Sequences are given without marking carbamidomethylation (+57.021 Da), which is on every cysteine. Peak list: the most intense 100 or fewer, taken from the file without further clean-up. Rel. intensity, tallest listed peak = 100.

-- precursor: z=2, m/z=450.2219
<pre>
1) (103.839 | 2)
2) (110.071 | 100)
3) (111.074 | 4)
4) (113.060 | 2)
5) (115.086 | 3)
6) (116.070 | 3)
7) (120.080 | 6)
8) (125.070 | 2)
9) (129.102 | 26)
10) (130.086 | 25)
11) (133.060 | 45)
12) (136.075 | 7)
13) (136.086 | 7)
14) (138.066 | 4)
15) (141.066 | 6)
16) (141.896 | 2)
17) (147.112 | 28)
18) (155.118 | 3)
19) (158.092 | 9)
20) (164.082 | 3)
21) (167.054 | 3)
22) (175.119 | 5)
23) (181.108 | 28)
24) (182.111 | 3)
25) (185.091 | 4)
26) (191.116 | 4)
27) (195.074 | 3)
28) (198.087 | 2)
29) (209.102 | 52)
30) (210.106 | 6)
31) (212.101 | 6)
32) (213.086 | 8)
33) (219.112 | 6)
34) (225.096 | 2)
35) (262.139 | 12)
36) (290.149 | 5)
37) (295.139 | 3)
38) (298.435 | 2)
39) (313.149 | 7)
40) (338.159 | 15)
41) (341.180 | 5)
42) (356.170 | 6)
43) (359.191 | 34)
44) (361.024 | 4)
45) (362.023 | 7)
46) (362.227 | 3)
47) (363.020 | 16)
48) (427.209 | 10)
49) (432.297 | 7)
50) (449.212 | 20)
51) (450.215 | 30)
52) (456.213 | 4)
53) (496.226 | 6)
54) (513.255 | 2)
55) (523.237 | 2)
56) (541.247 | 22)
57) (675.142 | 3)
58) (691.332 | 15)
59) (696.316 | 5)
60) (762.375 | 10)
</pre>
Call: HAFANPDK
Assignment confidence: 99%
Modified residues: none | Formula: C40H58N12O12 | Theoretical neutral mass: 898.4297 Da | Precursor error: -0.5 ppm | Bonds covered: 7 of 7 | Protein: Acetyl-coenzyme A synthetase (DASC09_062050, A0AAV5QWG8) | Position in protein: 97-104 | Measured neutral mass: 898.429 Da | Order not fixed by the main ion series: none
Peak identities:
  110.071 imm(H)
  111.074 imm(H) M+1
  120.080 imm(F)
  129.102 y_1-H2O
  130.086 y_1-NH3
  147.112 y_1
  181.108 a_2
  182.111 a_2 M+1
  185.091 PD-CO internal
  191.116 AF-CO internal
  209.102 b_2
  210.106 b_2 M+1
  212.101 NP internal
  213.086 PD internal
  219.112 AF internal
  262.139 y_2
  290.149 AFA internal
  338.159 b_3-H2O
  341.180 y_3-H2O
  356.170 b_3
  359.191 y_3
  427.209 b_4
  513.255 a_5
  523.237 b_5-H2O
  541.247 b_5
  691.332 y_6
  762.375 y_7

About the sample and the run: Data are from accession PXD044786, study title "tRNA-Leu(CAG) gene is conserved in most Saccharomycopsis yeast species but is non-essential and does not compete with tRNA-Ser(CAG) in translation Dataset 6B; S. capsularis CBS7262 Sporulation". organism=Saccharomycopsis capsularis. The sample: strain: CBS7262; material: cells; treatment: sporulation conditions; medium: YM agar; time: 24 days at 25°C. Protease: trypsin. Instrument = Q Exactive. These are deconvoluted peaks, so an ion of higher charge, the precursor included, can appear at its 1+ m/z.